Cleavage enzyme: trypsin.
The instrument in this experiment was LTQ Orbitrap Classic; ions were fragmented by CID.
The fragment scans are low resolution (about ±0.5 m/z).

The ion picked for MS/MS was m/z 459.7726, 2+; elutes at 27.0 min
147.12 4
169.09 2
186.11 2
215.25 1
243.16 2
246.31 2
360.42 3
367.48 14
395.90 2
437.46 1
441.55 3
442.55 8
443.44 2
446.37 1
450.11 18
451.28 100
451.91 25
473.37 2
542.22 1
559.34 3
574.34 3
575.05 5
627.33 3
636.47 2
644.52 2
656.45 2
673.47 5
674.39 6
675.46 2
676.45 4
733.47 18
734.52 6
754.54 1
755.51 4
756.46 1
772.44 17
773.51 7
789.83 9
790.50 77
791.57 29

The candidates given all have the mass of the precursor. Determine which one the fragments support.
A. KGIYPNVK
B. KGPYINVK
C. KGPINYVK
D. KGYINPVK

KGPYINVK, option B. The matched b and y ions number 11 for A, 14 for B, 10 for C and 9 for D.

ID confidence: secure, 99%
Ion assignments:
147.12	y1
360.42	y3
636.47	y5
733.47	y6
367.48	y6 2+
790.50	y7
559.34	b5
673.47	b6
772.44	b7
169.09	b2-NH3
656.45	b6-NH3
755.51	b7-NH3
734.52	y6 isotope
756.46	b7-NH3 isotope
791.57	y7 isotope